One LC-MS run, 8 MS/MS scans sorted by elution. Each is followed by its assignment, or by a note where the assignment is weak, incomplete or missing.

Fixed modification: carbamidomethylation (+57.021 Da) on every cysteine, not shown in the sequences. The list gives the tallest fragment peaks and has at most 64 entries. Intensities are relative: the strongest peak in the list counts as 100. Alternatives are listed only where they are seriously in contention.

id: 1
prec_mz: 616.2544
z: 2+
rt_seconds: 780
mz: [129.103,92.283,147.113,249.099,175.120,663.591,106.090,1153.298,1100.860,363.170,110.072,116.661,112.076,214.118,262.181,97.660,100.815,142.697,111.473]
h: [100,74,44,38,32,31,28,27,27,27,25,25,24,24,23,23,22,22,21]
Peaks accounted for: none
Candidates: not identified
Measured neutral mass: 1230.494 Da

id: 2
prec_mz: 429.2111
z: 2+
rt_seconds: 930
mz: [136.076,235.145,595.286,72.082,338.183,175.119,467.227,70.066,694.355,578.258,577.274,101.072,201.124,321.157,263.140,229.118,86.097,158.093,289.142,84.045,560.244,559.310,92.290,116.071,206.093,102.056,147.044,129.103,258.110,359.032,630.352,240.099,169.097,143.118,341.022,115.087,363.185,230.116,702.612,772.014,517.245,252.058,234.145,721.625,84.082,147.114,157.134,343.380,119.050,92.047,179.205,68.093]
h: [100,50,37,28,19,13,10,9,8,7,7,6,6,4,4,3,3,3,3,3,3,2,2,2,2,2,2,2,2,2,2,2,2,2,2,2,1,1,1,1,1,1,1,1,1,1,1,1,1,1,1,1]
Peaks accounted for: none
Candidates: unassigned
Measured neutral mass: 856.408 Da

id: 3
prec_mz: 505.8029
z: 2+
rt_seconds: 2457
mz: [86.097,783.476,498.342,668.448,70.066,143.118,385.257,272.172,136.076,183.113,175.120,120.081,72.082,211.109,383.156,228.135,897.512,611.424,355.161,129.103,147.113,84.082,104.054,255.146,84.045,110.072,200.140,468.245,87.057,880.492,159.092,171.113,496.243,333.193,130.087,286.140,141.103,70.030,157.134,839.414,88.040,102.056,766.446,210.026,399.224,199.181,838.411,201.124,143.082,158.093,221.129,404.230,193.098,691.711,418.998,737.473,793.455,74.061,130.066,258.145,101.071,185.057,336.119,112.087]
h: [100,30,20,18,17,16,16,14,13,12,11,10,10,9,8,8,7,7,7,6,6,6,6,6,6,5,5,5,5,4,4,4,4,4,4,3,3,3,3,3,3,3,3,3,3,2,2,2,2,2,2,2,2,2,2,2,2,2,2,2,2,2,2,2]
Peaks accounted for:
| m/z | ion |
|---|---|
| 175.120 | y1 |
| 272.172 | y2 |
| 385.257 | y3 |
| 498.342 | y4 |
| 611.424 | y5 |
| 158.093 | y1-NH3 |
| 255.146 | y2-NH3 |
| 383.156 | b4-NH3 |
| 496.243 | b5-NH3 |
| 200.140 | internal QV-CO |
| 228.135 | internal QV |
| 70.066 | immonium P |
| 72.082 | immonium V |
| 84.045 | immonium Q-NH3 |
| 86.097 | immonium L/I |
| 88.040 | immonium D |
| 101.071 | immonium Q |
| 112.087 | immonium R-NH3 |
Candidates:
* GDQVIILPR	strong, 90%
Taxon: Gibberella zeae; Measured neutral mass: 1009.591 Da

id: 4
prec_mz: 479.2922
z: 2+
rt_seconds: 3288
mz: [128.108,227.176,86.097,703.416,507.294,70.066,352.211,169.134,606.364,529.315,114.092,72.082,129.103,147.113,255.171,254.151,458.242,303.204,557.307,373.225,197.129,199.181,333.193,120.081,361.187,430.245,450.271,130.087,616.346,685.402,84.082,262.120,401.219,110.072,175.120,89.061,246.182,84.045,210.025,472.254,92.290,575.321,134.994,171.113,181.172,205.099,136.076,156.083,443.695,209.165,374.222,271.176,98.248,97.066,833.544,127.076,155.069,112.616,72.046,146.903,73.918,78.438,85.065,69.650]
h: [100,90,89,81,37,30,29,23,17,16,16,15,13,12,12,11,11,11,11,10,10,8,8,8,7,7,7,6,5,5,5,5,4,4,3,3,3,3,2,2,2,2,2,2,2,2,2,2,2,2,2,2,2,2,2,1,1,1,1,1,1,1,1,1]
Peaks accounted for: none
Candidates: none found
Measured neutral mass: 956.570 Da

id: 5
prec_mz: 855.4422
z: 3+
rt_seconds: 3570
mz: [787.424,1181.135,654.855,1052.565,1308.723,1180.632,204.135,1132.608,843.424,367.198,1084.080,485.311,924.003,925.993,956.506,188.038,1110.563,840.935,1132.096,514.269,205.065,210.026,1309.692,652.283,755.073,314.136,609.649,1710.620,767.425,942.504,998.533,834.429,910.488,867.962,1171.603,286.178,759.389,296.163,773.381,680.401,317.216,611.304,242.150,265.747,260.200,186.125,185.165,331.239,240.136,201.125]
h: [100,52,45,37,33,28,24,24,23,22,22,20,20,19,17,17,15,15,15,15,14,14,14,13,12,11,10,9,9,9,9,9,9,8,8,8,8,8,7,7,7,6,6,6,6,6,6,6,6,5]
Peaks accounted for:
| m/z | ion |
|---|---|
| 204.135 | y2 |
| 367.198 | y3 |
| 514.269 | y4 |
| 654.855 | y11^2 |
| 840.935 | y15^2 |
| 925.993 | y17^2 |
| 1132.096 | y21^2 |
| 755.073 | y21^3 |
| 1180.632 | y22^2 |
| 787.424 | y22^3 |
| 205.065 | b2 |
| 186.125 | y2-H2O |
| 296.163 | internal PPT |
| 1181.135 | y22^2 iso1 |
Candidates:
* GM[Oxidation]PPTTIGISGLDPLRDEAIFYGK	strong, 90%
Taxon: Gibberella zeae; Measured neutral mass: 2563.305 Da

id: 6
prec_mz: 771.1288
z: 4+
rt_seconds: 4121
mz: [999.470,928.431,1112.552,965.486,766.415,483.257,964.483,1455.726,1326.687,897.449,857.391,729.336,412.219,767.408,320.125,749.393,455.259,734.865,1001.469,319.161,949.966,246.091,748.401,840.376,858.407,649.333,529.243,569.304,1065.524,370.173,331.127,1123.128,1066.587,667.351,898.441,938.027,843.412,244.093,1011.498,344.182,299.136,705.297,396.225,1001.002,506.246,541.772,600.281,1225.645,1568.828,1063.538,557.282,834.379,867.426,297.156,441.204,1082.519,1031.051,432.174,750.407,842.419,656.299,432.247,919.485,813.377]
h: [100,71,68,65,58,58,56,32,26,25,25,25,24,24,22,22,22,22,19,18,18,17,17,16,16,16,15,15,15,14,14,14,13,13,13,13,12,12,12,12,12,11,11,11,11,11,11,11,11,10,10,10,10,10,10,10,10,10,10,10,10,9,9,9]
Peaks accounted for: none
Candidates: none found
Measured neutral mass: 3080.486 Da

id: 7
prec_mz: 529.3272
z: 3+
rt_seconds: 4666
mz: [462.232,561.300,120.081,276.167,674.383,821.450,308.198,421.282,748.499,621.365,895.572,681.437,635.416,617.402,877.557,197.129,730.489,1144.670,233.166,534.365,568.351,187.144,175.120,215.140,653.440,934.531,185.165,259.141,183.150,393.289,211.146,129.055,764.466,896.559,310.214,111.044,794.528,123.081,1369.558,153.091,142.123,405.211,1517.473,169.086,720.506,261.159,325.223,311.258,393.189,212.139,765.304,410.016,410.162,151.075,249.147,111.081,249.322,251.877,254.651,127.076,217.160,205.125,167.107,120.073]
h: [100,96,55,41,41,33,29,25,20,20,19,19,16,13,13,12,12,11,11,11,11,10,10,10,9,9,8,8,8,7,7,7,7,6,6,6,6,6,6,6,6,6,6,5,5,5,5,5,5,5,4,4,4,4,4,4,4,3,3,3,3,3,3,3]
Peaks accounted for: none
Candidates: unassigned
Measured neutral mass: 1584.960 Da

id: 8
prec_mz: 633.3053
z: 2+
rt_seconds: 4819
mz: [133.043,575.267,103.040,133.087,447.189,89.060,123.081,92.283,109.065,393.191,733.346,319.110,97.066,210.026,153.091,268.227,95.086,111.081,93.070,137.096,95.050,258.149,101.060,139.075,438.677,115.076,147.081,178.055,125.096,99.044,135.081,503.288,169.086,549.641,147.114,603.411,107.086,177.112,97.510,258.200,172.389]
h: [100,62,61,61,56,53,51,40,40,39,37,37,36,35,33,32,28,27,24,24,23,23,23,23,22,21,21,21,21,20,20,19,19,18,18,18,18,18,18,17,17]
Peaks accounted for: none
Candidates: unassigned
Measured neutral mass: 1264.596 Da

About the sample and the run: Sample origin: Fusarium graminearum. The sample: extract: stress granule-enriched fraction. Protease used: trypsin. Spectrometer: Q Exactive.